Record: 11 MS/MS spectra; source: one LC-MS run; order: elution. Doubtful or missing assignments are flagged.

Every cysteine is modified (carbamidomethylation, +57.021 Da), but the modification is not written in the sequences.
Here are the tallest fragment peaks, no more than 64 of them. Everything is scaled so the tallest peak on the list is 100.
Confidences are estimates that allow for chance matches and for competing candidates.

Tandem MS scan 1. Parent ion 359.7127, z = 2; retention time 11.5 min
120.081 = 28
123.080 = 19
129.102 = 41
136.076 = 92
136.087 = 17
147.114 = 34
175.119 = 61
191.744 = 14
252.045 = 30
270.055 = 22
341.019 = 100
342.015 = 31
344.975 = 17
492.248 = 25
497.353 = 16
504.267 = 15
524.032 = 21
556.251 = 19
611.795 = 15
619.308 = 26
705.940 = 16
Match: unidentified

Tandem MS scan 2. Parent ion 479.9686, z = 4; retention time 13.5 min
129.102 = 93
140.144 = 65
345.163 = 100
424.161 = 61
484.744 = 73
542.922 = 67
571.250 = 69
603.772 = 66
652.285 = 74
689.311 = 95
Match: VGEQEAPHEGGHPGSDSAR
Confidence: possible
Fragment annotation:
689.311	y7
345.163	y7²⁺
603.772	y12²⁺
652.285	y13²⁺
129.102	a2

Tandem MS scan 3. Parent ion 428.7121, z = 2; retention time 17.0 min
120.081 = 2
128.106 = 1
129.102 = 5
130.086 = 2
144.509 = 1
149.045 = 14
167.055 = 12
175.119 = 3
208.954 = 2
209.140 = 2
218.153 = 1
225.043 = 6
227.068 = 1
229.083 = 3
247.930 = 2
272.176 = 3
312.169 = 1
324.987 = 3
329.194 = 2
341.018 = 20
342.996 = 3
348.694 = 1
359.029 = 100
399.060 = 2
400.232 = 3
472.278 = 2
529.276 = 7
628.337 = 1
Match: [Acetyl]-GEVEAPGR
Confidence: probable
Fragment annotation:
175.119	y1
329.194	y3
400.232	y4
529.276	y5
628.337	y6
229.083	b2
312.169	y3-NH3

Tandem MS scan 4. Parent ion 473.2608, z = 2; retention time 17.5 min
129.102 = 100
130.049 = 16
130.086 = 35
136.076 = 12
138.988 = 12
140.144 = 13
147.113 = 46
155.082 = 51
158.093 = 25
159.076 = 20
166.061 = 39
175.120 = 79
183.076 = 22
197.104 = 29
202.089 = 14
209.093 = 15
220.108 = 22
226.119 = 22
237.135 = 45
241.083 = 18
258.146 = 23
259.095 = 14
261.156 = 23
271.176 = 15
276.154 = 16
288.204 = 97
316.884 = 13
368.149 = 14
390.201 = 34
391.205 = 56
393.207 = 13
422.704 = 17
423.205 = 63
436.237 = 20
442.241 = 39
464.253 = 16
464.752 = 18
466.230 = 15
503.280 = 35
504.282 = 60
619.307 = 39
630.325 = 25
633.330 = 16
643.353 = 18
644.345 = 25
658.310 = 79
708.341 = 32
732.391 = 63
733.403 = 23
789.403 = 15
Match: GRLDSELR
Confidence: probable
Fragment annotation:
175.120	y1
288.204	y2
504.282	y4
619.307	y5
732.391	y6
442.241	b4
158.093	y1-NH3
271.176	y2-NH3
436.237	y7-NH3²⁺
197.104	b2-NH3
464.253	prec-H2O²⁺
464.752	prec-NH3²⁺

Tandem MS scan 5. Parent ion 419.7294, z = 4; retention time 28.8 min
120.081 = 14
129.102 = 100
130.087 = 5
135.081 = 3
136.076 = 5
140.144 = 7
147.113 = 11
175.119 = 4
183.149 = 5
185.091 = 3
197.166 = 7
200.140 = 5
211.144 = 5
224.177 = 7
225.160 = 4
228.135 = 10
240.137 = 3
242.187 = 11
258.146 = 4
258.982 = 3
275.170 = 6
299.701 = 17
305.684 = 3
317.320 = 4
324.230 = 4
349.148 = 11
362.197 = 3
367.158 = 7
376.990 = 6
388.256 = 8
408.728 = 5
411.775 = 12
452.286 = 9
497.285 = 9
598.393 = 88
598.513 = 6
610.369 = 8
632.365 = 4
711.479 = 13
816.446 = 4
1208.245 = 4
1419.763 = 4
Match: IKEENFVSPKEEVK
Confidence: likely
Fragment annotation:
147.113	y1
632.365	y5
816.446	y7
408.728	y7²⁺
242.187	b2
129.102	y1-H2O
130.087	y1-NH3
224.177	b2-H2O
225.160	b2-NH3
120.081	imm. F

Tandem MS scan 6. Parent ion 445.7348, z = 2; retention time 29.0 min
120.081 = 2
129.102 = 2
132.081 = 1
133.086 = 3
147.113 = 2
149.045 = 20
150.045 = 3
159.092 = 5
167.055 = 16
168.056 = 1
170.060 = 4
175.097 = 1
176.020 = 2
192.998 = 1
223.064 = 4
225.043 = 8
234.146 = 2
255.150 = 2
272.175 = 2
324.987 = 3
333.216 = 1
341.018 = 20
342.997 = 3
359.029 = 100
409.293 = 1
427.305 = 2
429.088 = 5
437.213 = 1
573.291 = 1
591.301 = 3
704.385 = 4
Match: WLEEVSK
Confidence: probable
Fragment annotation:
147.113	y1
234.146	y2
333.216	y3
591.301	y5
704.385	y6
129.102	y1-H2O
573.291	y5-H2O
272.175	a2
159.092	imm. W

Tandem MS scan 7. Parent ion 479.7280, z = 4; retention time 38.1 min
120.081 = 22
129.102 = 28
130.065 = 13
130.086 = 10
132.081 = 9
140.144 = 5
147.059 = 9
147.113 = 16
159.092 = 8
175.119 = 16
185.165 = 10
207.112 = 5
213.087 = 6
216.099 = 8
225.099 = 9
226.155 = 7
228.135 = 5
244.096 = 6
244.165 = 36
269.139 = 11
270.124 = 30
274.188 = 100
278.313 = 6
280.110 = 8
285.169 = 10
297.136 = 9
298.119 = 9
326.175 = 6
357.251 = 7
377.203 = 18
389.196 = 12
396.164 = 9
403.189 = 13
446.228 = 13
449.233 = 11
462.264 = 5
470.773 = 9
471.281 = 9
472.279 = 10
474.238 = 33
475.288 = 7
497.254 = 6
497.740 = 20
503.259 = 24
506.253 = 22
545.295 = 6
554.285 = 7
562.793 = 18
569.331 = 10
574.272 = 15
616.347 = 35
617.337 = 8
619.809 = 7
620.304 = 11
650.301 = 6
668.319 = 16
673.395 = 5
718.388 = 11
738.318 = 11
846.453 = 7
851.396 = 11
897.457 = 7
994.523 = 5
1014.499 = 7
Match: TKGPAEAELPEDPSMMGR
Confidence: possible
Other candidates: LPYPYDDPFSLM[Oxidation]TDPK isolated at M+1, unlikely
The evidence is split between these peptides.
Fragment annotation under the best match:
175.119	y1
228.135	b5²⁺
897.457	b9
449.233	b9²⁺
994.523	b10
619.809	b12²⁺
668.319	b13²⁺

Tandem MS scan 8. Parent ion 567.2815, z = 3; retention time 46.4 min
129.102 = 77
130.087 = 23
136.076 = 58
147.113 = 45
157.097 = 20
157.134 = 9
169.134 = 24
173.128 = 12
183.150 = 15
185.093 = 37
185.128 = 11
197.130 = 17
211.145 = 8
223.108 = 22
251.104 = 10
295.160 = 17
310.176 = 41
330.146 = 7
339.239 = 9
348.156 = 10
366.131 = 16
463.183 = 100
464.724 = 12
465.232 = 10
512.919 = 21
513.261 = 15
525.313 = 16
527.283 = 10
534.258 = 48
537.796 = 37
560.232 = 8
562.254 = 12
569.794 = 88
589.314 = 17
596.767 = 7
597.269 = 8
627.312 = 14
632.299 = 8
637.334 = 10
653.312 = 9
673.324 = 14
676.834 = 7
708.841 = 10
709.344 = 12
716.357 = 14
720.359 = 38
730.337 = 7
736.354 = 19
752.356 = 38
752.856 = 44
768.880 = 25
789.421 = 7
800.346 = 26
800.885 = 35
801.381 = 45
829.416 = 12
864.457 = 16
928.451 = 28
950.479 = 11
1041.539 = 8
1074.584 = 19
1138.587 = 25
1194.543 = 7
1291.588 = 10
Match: VPSYDPLKM[Oxidation]DEVYK
Confidence: confident
Fragment annotation:
147.113	y1
310.176	y2
653.312	y5
800.346	y6
928.451	y7
464.724	y7²⁺
1041.539	y8
1138.587	y9
569.794	y9²⁺
627.312	y10²⁺
708.841	y11²⁺
752.356	y12²⁺
800.885	y13²⁺
197.130	b2
562.254	b5
1291.588	b11
129.102	y1-H2O
130.087	y1-NH3
736.354	y6-CH4SO
1074.584	y9-CH4SO
537.796	y9-CH4SO²⁺
720.359	y12-CH4SO²⁺
768.880	y13-CH4SO²⁺
169.134	a2
534.258	a5
330.146	internal PSY-H2O
339.239	internal PLK
348.156	internal PSY
366.131	internal SYD
463.183	internal PSYD
560.232	internal PSYDP
673.324	internal PSYDPL
136.076	imm. Y
709.344	y11²⁺+i
752.856	y12²⁺+i
801.381	y13²⁺+i

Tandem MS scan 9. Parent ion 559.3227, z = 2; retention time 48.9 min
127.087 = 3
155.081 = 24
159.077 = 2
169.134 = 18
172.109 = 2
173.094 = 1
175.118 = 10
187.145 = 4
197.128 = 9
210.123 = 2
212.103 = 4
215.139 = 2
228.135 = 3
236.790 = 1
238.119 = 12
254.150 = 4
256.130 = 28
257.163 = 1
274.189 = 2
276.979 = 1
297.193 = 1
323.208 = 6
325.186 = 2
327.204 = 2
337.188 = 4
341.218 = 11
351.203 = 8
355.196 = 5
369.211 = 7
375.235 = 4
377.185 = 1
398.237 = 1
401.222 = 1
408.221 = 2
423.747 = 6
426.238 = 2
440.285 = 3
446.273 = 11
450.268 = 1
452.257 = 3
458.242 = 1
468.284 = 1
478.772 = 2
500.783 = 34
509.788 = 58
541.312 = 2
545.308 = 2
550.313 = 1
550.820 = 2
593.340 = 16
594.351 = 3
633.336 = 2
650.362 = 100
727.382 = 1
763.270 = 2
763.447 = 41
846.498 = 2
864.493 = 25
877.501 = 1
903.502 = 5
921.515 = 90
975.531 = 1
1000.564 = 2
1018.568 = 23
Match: VPASLFLGSAR
Confidence: likely
Fragment annotation:
175.118	y1
650.362	y6
763.447	y7
921.515	y9
1018.568	y10
509.788	y10²⁺
197.128	b2
355.196	b4
468.284	b5
633.336	y6-NH3
903.502	y9-H2O
452.257	y9-H2O²⁺
1000.564	y10-H2O
500.783	y10-H2O²⁺
337.188	b4-H2O
450.268	b5-H2O
169.134	a2
327.204	a4
440.285	a5
550.313	prec-H2O²⁺
159.077	internal AS
238.119	internal PAS-H2O
256.130	internal PAS
369.211	internal PASL

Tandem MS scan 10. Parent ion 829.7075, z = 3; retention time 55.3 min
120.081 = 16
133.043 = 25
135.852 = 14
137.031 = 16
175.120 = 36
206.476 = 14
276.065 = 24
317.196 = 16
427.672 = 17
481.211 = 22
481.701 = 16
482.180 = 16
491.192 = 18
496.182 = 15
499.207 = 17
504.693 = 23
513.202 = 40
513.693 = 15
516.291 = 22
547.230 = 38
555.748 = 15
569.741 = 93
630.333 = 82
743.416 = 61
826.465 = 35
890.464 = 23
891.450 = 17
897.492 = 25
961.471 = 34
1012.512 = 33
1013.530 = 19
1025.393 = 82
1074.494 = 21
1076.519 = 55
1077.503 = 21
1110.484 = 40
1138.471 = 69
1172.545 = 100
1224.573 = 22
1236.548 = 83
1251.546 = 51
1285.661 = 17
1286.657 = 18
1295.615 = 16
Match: FRECNM[Oxidation]GNLICDAM[Oxidation]INNNLR
Confidence: confident
Fragment annotation:
175.120	y1
516.291	y4
630.333	y5
743.416	y6
890.464	y7
1076.519	y9
1236.548	y10
427.672	b6²⁺
1025.393	b8
513.202	b8²⁺
1138.471	b9
569.741	b9²⁺
1251.546	b10
897.492	y8-CH4SO
1012.512	y9-CH4SO
1172.545	y10-CH4SO
504.693	b8-NH3²⁺
1110.484	a9
276.065	internal CD
120.081	imm. F
133.043	imm. C(cam)

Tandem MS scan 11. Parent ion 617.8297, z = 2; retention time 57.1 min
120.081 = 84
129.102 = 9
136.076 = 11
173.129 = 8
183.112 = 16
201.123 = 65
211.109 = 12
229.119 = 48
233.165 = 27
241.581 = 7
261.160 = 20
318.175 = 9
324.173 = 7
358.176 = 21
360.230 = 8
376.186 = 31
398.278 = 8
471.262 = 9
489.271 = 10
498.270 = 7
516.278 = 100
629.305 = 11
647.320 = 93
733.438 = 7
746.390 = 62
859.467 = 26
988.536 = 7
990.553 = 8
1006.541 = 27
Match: EVFLVMPTGGGK
Confidence: confident
Fragment annotation:
261.160	y3
318.175	y4
516.278	y6
647.320	y7
746.390	y8
859.467	y9
1006.541	y10
229.119	b2
376.186	b3
489.271	b4
129.102	y1-H2O
498.270	y6-H2O
629.305	y7-H2O
988.536	y10-H2O
211.109	b2-H2O
358.176	b3-H2O
471.262	b4-H2O
201.123	a2
360.230	internal VFL
120.081	imm. F

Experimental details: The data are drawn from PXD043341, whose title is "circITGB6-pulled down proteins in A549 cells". This sample is of Homo sapiens origin. The study asks how the TGFβ-induced circular RNA circITGB6 promotes epithelial-mesenchymal transition and metastasis. Sample conditions: strain: A549; material: cell lysate pull-down eluate. Cleavage enzyme: trypsin. Recorded with HCD fragmentation (instrument: Q Exactive).